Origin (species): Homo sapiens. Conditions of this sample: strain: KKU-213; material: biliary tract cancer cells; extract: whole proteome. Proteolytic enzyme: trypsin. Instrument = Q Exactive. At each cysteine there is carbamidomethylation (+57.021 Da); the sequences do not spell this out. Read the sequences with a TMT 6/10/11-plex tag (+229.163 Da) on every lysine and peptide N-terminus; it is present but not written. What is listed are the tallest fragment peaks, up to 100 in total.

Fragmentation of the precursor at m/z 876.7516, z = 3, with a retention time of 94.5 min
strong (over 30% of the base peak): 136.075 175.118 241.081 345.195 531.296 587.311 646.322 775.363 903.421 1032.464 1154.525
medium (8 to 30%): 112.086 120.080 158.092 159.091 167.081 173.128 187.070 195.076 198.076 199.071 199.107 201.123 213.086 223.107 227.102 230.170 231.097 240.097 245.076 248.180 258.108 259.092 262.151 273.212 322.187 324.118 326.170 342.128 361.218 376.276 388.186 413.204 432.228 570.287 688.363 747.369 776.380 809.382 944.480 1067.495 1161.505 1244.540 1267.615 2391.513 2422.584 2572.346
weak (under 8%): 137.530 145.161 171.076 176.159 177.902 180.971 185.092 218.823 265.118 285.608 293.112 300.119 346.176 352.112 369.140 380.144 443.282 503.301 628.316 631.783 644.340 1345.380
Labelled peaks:
y1: 175.118
y2: 262.151
y3: 361.218
y5: 587.311
y6: 688.363
y9: 1067.495
y10: 1154.525
y11: 1267.615
b1: 345.195
b2: 432.228
b3: 531.296
b4: 646.322
b5: 775.363
b6: 903.421
b7: 1032.464
b8: 1161.505
y1-NH3: 158.092
y5-NH3: 570.287
b4-H2O: 628.316
b9-H2O: 1244.540
a3: 503.301
a5: 747.369
internal TV-CO: 173.128
internal TP: 199.107
internal TV: 201.123
internal ET-H2O: 213.086
internal PE: 227.102
internal ET: 231.097
internal EQ-H2O: 240.097
internal EE-H2O: 241.081
internal DE: 245.076
internal EQ: 258.108
internal EE: 259.092
internal YE-CO: 265.118
internal YE: 293.112
internal PEV: 326.170
internal SYE: 380.144
internal PEVS: 413.204
R-NH3 immonium: 112.086
Y immonium: 136.075
intact tag: 230.170
Top candidate: N(deam)SVDEQEETVISYESTPEVSR
Posterior probability: 99%
Molecular formula: C107[13C]4H175N26[15N]O46
Calculated monoisotopic mass: 2627.2289 Da
Cleavages seen: 16 of 20
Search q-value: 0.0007
Protein match: Pleckstrin homology domain-containing family A member 5 (PLEKHA5, Q9HAU0)
Location: 1059-1079
Neutral mass: 2627.233 Da
Order not fixed by the main ion series: T9-V10, Y13-S15, P17-E18